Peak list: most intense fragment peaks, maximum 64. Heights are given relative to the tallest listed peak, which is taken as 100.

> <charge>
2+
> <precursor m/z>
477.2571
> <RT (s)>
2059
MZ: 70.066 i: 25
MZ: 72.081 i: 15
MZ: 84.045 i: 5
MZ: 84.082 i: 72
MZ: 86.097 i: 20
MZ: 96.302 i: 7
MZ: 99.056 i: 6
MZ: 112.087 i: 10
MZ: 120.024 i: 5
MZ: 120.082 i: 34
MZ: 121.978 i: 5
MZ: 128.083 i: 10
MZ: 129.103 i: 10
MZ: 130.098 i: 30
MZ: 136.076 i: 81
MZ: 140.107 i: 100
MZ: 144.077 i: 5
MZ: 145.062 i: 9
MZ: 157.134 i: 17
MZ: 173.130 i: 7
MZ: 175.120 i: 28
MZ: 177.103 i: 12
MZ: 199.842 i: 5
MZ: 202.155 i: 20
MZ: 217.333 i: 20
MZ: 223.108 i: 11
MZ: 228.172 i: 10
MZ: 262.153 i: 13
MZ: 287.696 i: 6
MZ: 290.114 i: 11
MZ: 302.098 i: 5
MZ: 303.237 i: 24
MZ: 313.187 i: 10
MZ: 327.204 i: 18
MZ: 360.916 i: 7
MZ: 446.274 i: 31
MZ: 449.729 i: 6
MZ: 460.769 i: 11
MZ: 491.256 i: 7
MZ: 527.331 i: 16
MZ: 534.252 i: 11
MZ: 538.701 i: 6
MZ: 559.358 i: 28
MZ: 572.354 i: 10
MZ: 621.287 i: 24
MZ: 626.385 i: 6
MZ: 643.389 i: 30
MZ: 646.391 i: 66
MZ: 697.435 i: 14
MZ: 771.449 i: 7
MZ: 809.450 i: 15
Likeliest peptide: GSYSIK[Propionyl]SR
Probability: 0.90
Chemical formula: C41H68N12O14 | Monoisotopic mass: 952.4978 Da | Error: +1.9 ppm | Explained intensity: 32% | Cleavages seen: 6 of 7 | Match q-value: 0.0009 | Source protein: Rho GDP-dissociation inhibitor 1 (ARHGDIA, P52565) | Neutral mass: 952.500 Da
Interpreted peaks:
- 86.10: imm. L/I
- 112.09: imm. R-NH3
- 136.08: imm. Y
- 145.06: b(2)
- 175.12: y(1)
- 262.15: y(2)
- 290.11: b(3)-H2O
- 446.27: y(3)
- 559.36: y(4)
- 646.39: y(5)
- 809.45: y(6)

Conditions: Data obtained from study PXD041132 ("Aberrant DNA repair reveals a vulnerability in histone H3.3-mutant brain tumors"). The sample originates from Homo sapiens. Recorded for this sample: run type: blank. Protease: trypsin. The peptide ions were fragmented by HCD; the mass spectrometer was Q Exactive HF.